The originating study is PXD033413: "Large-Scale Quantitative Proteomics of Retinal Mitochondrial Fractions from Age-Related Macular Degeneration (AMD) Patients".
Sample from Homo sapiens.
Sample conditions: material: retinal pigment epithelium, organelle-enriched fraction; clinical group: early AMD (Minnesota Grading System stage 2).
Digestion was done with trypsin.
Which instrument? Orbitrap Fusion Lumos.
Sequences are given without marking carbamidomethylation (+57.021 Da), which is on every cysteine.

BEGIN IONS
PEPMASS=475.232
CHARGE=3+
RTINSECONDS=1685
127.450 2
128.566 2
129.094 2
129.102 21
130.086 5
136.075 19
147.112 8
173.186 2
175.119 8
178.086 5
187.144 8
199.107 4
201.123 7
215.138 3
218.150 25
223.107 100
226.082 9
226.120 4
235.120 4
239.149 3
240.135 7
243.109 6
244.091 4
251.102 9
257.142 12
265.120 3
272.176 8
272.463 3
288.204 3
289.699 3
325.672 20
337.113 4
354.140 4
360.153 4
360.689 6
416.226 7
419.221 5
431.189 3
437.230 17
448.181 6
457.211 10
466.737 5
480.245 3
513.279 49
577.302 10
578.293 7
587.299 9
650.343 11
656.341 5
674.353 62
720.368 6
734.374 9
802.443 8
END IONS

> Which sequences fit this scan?
SYENQKPPFDAK - 99%

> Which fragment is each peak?
223.107,a2
674.353,y6
218.150,y2
129.102,y1-18
136.075,immonium Y
457.211,internal PPFD
577.302,y5
251.102,b2
226.082,internal EN-18
587.299,y10^2+
802.443,y7
147.112,y1
201.123,y2-17
578.293,y10-18^2+
243.109,internal NQ
656.341,y6-18
130.086,y1-17
360.153,internal PFD
244.091,internal EN
480.245,y4
431.189,internal PFDA

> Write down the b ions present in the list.
b2.